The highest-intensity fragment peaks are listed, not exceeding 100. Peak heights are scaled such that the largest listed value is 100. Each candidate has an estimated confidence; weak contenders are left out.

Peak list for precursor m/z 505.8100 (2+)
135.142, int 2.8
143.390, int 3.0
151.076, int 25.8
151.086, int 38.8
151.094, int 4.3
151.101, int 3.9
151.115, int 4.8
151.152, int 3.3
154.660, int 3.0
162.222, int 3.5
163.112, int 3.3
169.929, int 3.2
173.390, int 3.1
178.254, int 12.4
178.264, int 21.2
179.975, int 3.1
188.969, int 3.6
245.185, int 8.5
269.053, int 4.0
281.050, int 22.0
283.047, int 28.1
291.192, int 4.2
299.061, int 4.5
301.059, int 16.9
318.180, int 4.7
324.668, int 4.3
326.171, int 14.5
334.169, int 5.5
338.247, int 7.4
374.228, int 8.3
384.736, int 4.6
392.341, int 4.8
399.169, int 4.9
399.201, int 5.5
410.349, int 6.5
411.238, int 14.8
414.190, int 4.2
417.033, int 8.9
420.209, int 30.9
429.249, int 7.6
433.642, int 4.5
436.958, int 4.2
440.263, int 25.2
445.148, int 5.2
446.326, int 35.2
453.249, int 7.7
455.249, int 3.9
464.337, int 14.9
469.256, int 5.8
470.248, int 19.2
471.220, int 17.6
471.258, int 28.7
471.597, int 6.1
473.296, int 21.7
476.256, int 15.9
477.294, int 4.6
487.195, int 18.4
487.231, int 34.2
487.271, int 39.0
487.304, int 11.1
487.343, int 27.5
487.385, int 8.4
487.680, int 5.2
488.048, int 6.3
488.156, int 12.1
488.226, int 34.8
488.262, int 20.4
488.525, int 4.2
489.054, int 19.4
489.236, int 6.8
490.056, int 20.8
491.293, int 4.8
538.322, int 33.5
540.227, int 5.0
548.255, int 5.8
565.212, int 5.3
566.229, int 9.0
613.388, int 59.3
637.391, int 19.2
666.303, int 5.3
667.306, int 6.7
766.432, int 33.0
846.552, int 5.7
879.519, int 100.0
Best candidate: LPDLVVEIL
Posterior probability: 0.99
Modifications: none
Chemical formula: C48H83N9O14
Mass error: -0.5 ppm
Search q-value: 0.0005
Organism: Homo sapiens
Fragment matches: y2 = 245.185; y3 = 374.228; y4 = 473.296; b3 = 326.171; b5 = 538.322; b6 = 637.391; b7 = 766.432; b8 = 879.519

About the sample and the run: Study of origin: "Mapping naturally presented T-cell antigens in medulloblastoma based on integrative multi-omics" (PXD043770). The biological source of the sample is Homo sapiens. Note that the peptides were measured with no protease digestion. MS/MS on Orbitrap Fusion Lumos, fragmentation by CID.